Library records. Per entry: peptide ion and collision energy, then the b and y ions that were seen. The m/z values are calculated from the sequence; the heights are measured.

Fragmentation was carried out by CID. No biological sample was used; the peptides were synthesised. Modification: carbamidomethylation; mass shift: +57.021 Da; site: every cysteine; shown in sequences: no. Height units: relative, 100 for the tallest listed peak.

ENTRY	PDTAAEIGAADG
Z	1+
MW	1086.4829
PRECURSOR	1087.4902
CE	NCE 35
m/e,Rel. Int.,label
314.1347,5,b3
385.1718,5,b4
456.2089,11,b5
503.2460,8,y6
585.2515,42,b6
632.2886,7,y7
698.3356,62,b7
703.3257,3,y8
755.3570,24,b8
826.3941,56,b9
875.4105,2,y10
897.4312,65,b10
990.4374,5,y11
1012.4582,100,b11
END

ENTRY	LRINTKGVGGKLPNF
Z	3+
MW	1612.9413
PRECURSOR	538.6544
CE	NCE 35
m/e,Rel. Int.,label
166.0863,4,y1
270.1924,11,b2
280.1292,4,y2
338.1949,4,y6++
363.7347,14,b6++
377.1819,35,y3
383.2765,31,b3
392.2454,19,b7++
416.2398,1,y8++
441.7796,33,b8++
444.7505,1,y9++
470.2903,6,b9++
490.2660,73,y4
497.3195,22,b4
498.8011,9,b10++
508.7980,8,y10++
559.3218,2,y11++
562.8486,12,b11++
598.3671,47,b5
616.3433,9,y12++
618.3610,4,y5
619.3906,49,b12++
667.9170,6,b13++
672.8853,7,y13++
675.3824,15,y6
724.9384,26,b14++
726.4621,51,b6
732.4039,100,y7
750.9359,4,y14++
783.4835,7,b7
831.4723,15,y8
882.5519,2,b8
888.4938,54,y9
END

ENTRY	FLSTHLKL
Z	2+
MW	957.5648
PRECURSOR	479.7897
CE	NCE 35
m/e,Rel. Int.,label
255.6736,1,y4++
260.1969,12,y2
261.1598,40,b2
293.6528,1,b5++
348.1918,17,b3
349.7134,16,y6++
373.2809,11,y3
406.2554,23,y7++
414.2423,71,b7++
449.2395,9,b4
510.3398,6,y4
586.2984,6,b5
611.3875,9,y5
698.4196,100,y6
699.3824,44,b6
811.5036,6,y7
827.4774,15,b7
END

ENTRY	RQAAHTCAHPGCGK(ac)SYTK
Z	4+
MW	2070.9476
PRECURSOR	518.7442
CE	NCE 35
m/e,Rel. Int.,label
248.1605,3,y2
282.6537,5,b5++
314.8165,4,y8+++
333.1775,2,b6++
345.1630,4,b9+++
356.2041,1,b3
396.5211,9,b11+++
411.2238,2,y3
413.1928,4,b7++
427.2412,7,b4
443.2104,4,y7++
448.7114,8,b8++
449.8646,5,b12+++
469.8763,2,y12+++
498.2558,8,y4
503.5589,100,y13+++
525.5736,2,b14+++
549.2452,6,y14+++
554.5843,4,b15+++
564.3001,5,b5
565.7673,2,b10++
594.2780,2,b11++
624.2955,2,y11++
642.6213,4,b17+++
665.3478,3,b6
668.3614,2,y5
702.8040,1,b13++
704.3109,5,y12++
725.3828,11,y6
754.8347,15,y13++
787.8568,2,b14++
823.3641,2,y14++
825.3784,2,b7
831.3728,1,b15++
885.4135,11,y7
896.4155,11,b8
942.4349,11,y8
1039.4877,3,y9
END